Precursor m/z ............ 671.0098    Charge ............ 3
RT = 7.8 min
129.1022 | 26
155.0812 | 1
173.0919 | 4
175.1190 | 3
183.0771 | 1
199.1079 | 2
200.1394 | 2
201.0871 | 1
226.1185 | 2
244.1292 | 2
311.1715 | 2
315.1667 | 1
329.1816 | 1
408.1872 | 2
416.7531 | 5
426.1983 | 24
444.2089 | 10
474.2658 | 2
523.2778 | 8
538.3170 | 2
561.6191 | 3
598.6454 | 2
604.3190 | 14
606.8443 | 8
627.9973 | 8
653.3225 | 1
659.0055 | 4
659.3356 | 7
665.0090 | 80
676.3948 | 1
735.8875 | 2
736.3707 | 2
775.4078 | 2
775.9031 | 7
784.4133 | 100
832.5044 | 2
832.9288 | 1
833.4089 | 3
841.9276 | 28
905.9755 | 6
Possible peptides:
1. EAKDPEEHKDRTVISTR, 0.99
Modifications: none | Mass error: -2.7 ppm | Share of listed intensity explained: 85% | Bond coverage: 11 of 16 | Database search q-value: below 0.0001 | Protein: Uncharacterized protein (Amuc_0464, B2UNJ0) | Taxon: Akkermansia muciniphila | Observed mass: 2010.008 Da | Residues the ladder does not order: T12-T16
Marked peaks: 175.1190 is y1, 676.3948 is y6, 832.5044 is y7, 416.7531 is y7++, 474.2658 is y8++, 538.3170 is y9++, 606.8443 is y10++, 735.8875 is y12++, 784.4133 is y13++, 841.9276 is y14++, 561.6191 is y14+++, 905.9755 is y15++, 604.3190 is y15+++, 627.9973 is y16+++, 201.0871 is b2, 329.1816 is b3, 444.2089 is b4, 775.4078 is y13-H2O++, 775.9031 is y13-NH3++, 832.9288 is y14-H2O++, 833.4089 is y14-NH3++, 183.0771 is b2-H2O, 311.1715 is b3-H2O, 426.1983 is b4-H2O, 173.0919 is a2, 665.0090 is precursor-H2O+++, 200.1394 is internal AK, 244.1292 is internal KD, 315.1667 is internal AKD

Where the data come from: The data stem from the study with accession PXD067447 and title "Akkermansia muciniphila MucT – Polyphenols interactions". Source organism: Akkermansia muciniphila ATCC BAA-835. Sample details: strain: MucT (ATCC BAA-835); material: cells; medium: basal medium; treatment: vehicle control; time: 21 h. Peptides were produced with trypsin as the protease. Instrument: Orbitrap Exploris 480; fragmentation: HCD.